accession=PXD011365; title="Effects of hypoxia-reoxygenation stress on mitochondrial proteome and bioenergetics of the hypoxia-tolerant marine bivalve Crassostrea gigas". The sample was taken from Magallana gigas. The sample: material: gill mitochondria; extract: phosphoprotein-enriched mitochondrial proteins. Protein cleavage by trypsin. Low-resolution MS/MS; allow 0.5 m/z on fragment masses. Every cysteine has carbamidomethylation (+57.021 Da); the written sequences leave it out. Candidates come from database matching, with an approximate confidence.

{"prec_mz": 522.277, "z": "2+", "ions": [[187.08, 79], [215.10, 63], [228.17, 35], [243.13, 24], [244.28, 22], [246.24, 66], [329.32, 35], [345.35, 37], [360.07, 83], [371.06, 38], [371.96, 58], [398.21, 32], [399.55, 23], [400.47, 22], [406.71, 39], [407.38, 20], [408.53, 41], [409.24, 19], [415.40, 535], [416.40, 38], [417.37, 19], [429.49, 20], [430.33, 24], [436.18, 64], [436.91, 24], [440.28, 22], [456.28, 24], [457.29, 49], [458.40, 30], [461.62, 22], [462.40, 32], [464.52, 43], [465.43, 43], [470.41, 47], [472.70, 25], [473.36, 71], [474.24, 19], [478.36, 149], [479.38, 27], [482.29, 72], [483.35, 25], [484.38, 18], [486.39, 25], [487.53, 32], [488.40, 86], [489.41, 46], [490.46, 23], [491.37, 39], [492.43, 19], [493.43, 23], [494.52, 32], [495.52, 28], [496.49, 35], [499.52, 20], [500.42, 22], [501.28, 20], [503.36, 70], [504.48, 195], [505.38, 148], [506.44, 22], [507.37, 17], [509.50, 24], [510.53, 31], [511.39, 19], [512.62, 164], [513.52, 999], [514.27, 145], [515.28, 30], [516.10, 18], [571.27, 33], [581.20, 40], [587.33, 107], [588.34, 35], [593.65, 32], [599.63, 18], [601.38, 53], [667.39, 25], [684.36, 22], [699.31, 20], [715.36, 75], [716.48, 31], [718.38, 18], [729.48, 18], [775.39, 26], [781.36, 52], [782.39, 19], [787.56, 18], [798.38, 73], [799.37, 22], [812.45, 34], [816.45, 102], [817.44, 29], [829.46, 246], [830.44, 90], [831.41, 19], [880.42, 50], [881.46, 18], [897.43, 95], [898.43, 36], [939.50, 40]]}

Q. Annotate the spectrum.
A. 246.24 [y2 +VK], 473.36 [y5 +GAV], 587.33 [y6 +N], 715.36 [y7 +Q], 829.46 [y8 +N], 415.40 [y8²⁺], 215.10 [b2 +DV], 457.29 [b4 +NQ], 571.27 [b5 +N], 699.31 [b7 +GA], 798.38 [b8 +V], 897.43 [b9 +V], 228.17 [y2-H2O], 812.45 [y8-NH3], 781.36 [b8-NH3], 880.42 [b9-NH3], 187.08 [a2], 513.52 [p-H2O²⁺], 474.24 [y5 isotope], 588.34 [y6 isotope], 716.48 [y7 isotope], 782.39 [b8-NH3 isotope], 799.37 [b8 isotope], 830.44 [y8 isotope], 881.46 [b9-NH3 isotope], 898.43 [b9 isotope]

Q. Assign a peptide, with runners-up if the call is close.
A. DVNQNGAVVK (prob. 99%)